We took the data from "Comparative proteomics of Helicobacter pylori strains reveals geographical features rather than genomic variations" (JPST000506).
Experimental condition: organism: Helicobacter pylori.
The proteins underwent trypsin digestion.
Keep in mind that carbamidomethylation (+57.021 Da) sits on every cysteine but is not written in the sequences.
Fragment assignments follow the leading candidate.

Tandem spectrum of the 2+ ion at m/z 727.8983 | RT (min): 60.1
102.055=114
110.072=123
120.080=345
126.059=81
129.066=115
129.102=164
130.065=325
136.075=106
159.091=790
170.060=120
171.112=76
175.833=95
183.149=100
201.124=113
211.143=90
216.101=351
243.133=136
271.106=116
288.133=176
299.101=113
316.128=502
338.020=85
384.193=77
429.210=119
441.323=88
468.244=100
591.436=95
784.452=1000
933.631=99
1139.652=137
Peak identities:
- 784.452: y7
- 1139.652: y10
- 316.128: b2
- 429.210: b3
- 129.102: y1-H2O
- 288.133: a2
- 171.112: internal GI
- 183.149: internal IP-CO
- 211.143: internal IP
- 243.133: internal EL
- 468.244: internal PLEQ
- 102.055: imm(E)
- 159.091: imm(W)
Putative peptide: WELEIPLEQGIK [0.90]
PTMs: none; Formula: C68H107N15O20; Theoretical neutral mass: 1453.7817 Da; Precursor error: +0.3 ppm; Matched intensity: 59%; Bond coverage: 3 of 11; Measured neutral mass: 1453.782 Da